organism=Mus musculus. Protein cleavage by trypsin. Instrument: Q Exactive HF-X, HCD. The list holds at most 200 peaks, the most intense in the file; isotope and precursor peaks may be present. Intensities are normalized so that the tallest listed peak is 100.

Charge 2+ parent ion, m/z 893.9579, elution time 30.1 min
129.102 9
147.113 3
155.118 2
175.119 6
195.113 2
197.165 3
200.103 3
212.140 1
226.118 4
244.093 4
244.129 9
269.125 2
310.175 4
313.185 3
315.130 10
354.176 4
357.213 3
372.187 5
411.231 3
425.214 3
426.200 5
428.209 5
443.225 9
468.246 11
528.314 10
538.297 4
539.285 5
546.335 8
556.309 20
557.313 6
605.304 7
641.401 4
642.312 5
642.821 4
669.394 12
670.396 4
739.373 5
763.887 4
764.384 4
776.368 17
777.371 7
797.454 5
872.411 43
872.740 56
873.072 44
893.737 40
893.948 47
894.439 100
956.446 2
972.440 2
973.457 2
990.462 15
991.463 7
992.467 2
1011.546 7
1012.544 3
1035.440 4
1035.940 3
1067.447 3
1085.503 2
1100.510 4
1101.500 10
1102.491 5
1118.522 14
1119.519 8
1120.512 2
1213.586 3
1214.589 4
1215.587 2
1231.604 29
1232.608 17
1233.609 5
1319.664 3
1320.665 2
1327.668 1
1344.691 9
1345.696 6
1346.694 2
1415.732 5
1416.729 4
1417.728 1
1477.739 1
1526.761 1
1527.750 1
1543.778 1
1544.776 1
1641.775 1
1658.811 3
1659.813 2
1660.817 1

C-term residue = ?
Lysine (K).

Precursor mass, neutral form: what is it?
1785.901 Da, found by subtracting 1.00728 from the m/z and multiplying the difference by 2.

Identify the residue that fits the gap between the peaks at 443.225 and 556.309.
The match is leucine or isoleucine (L/I): gap 113.084, residue mass 113.084.

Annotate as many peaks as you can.
129.102 is y1-H2O | 147.113 is y1 | 200.103 is QA internal | 226.118 is b2-H2O | 244.093 is DQ internal | 244.129 is b2 | 310.175 is y2 | 313.185 is QAI internal | 315.130 is DQA internal | 354.176 is b3-H2O | 372.187 is b3 | 425.214 is b4-H2O | 426.200 is b4-NH3 | 443.225 is b4 | 468.246 is y4 | 528.314 is a5 | 538.297 is b5-H2O | 539.285 is b5-NH3 | 556.309 is b5 | 557.313 is b5 isotope | 605.304 is y5 | 641.401 is a6 | 669.394 is b6 | 670.396 is b6 isotope | 739.373 is b14²⁺ | 763.887 is y14-NH3²⁺ | 764.384 is y14-NH3²⁺ isotope | 776.368 is y7 | 777.371 is y7 isotope | 797.454 is b7 | 990.462 is y9 | 991.463 is y9 isotope | 992.467 is y9 2nd isotope | 1011.546 is b9 | 1012.544 is b9 isotope | 1100.510 is y10-H2O | 1101.500 is y10-NH3 | 1118.522 is y10 | 1119.519 is y10 isotope | 1213.586 is y11-H2O | 1214.589 is y11-NH3 | 1215.587 is y11-NH3 isotope | 1231.604 is y11 | 1232.608 is y11 isotope | 1233.609 is y11 2nd isotope | 1319.664 is b12 | 1320.665 is b12 isotope | 1327.668 is y12-NH3 | 1344.691 is y12 | 1345.696 is y12 isotope | 1346.694 is y12 2nd isotope | 1415.732 is y13 | 1416.729 is y13 isotope | 1417.728 is y13 2nd isotope | 1477.739 is b14 | 1526.761 is y14-NH3 | 1543.778 is y14 | 1544.776 is y14 isotope | 1641.775 is y15-NH3 | 1658.811 is y15 | 1659.813 is y15 isotope | 1660.817 is y15 2nd isotope

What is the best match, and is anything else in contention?
KDQAILQVDGNHGTYK (very high)

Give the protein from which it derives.
PHD finger protein 11 (Phf11, A6H5X4), residues 121 to 136.